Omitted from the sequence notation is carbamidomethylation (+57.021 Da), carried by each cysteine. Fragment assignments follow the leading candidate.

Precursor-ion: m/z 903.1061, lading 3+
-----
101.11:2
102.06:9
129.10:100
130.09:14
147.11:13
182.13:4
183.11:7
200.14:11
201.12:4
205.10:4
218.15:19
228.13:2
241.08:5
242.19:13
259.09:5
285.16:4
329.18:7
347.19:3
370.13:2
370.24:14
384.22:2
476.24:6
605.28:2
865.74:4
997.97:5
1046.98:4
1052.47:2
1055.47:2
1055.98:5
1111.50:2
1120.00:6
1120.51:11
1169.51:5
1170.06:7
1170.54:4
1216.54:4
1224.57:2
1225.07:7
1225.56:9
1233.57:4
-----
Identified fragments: {"y1-H2O": 129.10, "y2": 218.15, "b3": 370.24, "y1-NH3": 130.09, "b2": 242.19, "y1": 147.11, "y18++ isotope": 1120.51, "y2-H2O": 200.14, "imm. E": 102.06, "y20-NH3++": 1225.07, "y3-H2O": 329.18, "y18++": 1120.00, "y4": 476.24, "y16++": 997.97, "y17++ isotope": 1055.98, "y10": 1233.57, "y17-NH3++": 1046.98, "y2-NH3": 201.12, "y3": 347.19, "y20-H2O++": 1224.57, "y18-NH3++": 1111.50, "imm. K": 101.11, "y5": 605.28, "y17++": 1055.47}
Top hit: LKQVEDEKNSFREQLEEEEEAK 99%
Monoisotopic mass: 2706.2984 Da; Observed mass: 2706.296 Da; Stretches of unproven order: L1-K2, E7-R12, E13-E17

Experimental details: The biological source of the sample is Homo sapiens. Sample conditions: strain: SW480; material: cells; extract: cytoplasmic fraction; treatment: KP772; method: shotgun LC-MS/MS, Q Exactive. The enzyme used for digestion was trypsin. The method of fragmentation was HCD.